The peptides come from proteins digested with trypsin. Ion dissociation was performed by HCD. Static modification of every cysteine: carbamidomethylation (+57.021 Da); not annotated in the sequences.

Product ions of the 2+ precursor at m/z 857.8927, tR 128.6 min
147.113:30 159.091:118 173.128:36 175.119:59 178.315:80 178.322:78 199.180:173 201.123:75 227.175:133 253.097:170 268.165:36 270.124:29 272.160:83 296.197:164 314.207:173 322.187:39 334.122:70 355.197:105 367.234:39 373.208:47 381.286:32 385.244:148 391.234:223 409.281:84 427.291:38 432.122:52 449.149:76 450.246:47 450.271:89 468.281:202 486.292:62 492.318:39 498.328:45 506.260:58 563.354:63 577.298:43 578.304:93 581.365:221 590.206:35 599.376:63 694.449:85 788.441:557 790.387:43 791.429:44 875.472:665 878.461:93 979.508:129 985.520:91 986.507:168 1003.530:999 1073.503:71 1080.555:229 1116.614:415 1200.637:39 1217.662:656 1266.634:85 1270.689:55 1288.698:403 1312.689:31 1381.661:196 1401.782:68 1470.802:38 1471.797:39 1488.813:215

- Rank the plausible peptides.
  #1 WM(+15.99)DWTTSTLADPFK, 99%

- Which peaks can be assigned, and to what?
  147.113  y(1)
391.234  y(3)
506.260  y(4)
577.298  y(5)
791.429  y(7)
878.461  y(8)
979.508  y(9)
1080.555  y(10)
1266.634  y(11)
1381.661  y(12)
334.122  b(2)
449.149  b(3)
270.124  b(2)-CH4SO
159.091  W immonium
Further peaks fit a co-eluting peptide: IISLATIQSPLGAQFR (2+), giving y(1) 175.119, b(2) 227.175, b(3) 314.207, y(2) 322.187, b(4) 427.291, y(3) 450.246, b(5) 498.328, y(5) 578.304, b(6) 599.376, y(7) 788.441, y(8) 875.472, y(9) 1003.530, y(10) 1116.614, y(11) 1217.662, y(12) 1288.698, y(13) 1401.782, y(14) 1488.813